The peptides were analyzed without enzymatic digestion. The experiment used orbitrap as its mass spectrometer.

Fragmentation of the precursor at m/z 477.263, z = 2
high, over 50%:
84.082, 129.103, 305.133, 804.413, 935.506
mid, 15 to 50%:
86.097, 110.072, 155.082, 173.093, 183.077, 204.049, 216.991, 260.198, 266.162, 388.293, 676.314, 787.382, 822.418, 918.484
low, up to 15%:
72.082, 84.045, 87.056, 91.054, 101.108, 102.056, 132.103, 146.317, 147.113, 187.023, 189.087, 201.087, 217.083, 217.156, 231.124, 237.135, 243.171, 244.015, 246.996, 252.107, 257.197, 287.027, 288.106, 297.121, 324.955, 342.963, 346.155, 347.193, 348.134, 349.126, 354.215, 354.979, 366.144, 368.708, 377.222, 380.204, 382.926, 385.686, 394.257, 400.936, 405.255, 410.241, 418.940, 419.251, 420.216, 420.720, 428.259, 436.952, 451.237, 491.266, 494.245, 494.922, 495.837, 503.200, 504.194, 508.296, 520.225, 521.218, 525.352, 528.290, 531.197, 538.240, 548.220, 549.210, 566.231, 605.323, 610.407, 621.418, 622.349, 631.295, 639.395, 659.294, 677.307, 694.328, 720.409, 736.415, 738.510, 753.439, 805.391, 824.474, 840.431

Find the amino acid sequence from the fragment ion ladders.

From precursor m/z 477.263 and charge 2+, the neutral mass comes to 952.511 Da.

y series, read from the C-terminus, starting from water plus a proton (19.018):
y1 132.103: +113.085 = L/I
y2 260.198: +128.095 = K
y3 388.293: +128.095 = K
y4 525.352: +137.059 = H
y5 639.395: +114.043 = N
y6 753.439: +114.044 = N
y7 824.474: +71.035 = A
MH+ minus the last y ion: 129.04 = E

Take a proton (1.007) as the start and read the b series from the N-terminus:
b2 201.087: +200.080 = perhaps A + E, or C + P (order unknown)
b(n) 566.231: +365.144 = a gap (residues unknown)
b(n) 694.328: +128.097 = K
b(n) 822.418: +128.090 = K
What is left from the last b ion to MH+ less water: 113.09 = L/I

We match the spectrum to EANNHKKL, calculated mass 952.509 Da. The mass differences alone cannot distinguish L from I.

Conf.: 0.99
Assignments: Imm-E-18 (84.045); Imm-K-17 (84.082); Imm-L/I (86.097); Imm-N (87.056); Imm-K (101.108); a1 (102.056); Imm-H (110.072); y1 (132.103); a2 (173.093); b2-18 (183.077); b2 (201.087); y2-17 (243.171); y2 (260.198); b3-18 (297.121); y6-17^2+ (368.708); y6^2+ (377.222); internal NHK (380.204); y3 (388.293); internal HKK (394.257); internal NNHK (494.245); y4 (525.352); a5 (538.240); b5-18 (548.220); b5-17 (549.210); b5 (566.231); y5 (639.395); b6-18 (676.314); b6-17 (677.307); b6 (694.328); y6-17 (736.415); y6 (753.439); b7-18 (804.413); b7-17 (805.391); b7 (822.418); y7 (824.474)